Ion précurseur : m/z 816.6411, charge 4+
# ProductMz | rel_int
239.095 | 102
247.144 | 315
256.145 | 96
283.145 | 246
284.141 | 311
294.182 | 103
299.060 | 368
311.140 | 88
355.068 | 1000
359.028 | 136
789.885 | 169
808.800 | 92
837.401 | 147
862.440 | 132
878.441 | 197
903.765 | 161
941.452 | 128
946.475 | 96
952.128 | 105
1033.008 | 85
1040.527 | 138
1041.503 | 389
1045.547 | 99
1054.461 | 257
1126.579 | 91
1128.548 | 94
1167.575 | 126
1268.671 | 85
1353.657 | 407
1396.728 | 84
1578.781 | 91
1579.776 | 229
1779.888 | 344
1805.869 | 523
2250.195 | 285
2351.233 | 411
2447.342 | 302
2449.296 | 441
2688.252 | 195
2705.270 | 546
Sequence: FVYFPDEN(deam)HWVLHPQNAQVWQGEFFK 0.60; alternatively FVYFPDENHWVLHPQNAQVWQGEFFK isolated at M+1 0.25; alternatively anything else 0.15
Peak annotations, assuming the first:
247.144,b2
294.182,y2
789.885,y13^2
941.452,y7
952.128,y23^3
1040.527,y8
1353.657,y11
1578.781,y13

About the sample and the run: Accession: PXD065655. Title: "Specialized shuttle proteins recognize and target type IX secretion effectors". The specimen is from Flavobacterium johnsoniae. The sample: strain: CJ1827 (streptomycin-resistant derivative of ATCC 17061); material: cell lysate; medium: Casitone Yeast Extract (CYE); extract: anti-GFP co-immunoprecipitation after DSSO cross-linking. The peptides come from proteins digested with trypsin. Which instrument? Q Exactive Plus. Fragment peaks have been charge-reduced to 1+ wherever their charge could be determined.